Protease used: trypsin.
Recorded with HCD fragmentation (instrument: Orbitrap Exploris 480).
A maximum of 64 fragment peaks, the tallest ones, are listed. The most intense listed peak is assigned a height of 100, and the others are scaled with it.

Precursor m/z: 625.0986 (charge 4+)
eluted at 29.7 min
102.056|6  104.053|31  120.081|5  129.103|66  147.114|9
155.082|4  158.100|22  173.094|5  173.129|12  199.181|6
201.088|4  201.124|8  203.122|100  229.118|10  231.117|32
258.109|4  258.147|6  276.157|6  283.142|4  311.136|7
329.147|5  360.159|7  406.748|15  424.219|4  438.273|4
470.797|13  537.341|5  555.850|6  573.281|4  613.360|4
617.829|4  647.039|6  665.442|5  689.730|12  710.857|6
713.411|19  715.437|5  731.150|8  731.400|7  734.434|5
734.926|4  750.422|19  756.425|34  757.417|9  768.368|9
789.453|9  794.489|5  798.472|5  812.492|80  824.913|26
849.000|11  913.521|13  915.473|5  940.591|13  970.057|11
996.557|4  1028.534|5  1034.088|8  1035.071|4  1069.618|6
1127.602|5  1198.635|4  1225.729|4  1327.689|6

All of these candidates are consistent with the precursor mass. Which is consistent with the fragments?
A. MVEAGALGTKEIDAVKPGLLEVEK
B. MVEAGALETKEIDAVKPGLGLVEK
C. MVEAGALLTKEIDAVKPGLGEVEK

Option B: MVEAGALETKEIDAVKPGLGLVEK.

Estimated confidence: 99%
Peak assignments:
102.056	imm E
104.053	imm M
129.103	y1-H2O
147.114	y1
155.082	PG internal
173.094	EA-CO internal
201.088	EA internal
201.124	VE-CO internal
203.122	a2
229.118	VE internal
231.117	b2
258.109	EAG internal
258.147	y2-H2O
276.157	y2
329.147	EAGA internal
360.159	b3
406.748	y8(2+)
438.273	PGLGL internal
470.797	y9(2+)
537.341	PGLGLV internal
555.850	y11(2+)
613.360	y12(2+)
647.039	y18(3+)
689.730	y20(3+)
713.411	y21(3+)
715.437	y7
734.434	y14(2+)
756.425	y22(3+)
789.453	y23(3+)
794.489	y8-H2O
798.472	y15(2+)
812.492	y8
849.000	y16(2+)
913.521	y17(2+)
940.591	y9
970.057	y18(2+)
1034.088	y20(2+)
1069.618	y21(2+)
1225.729	y12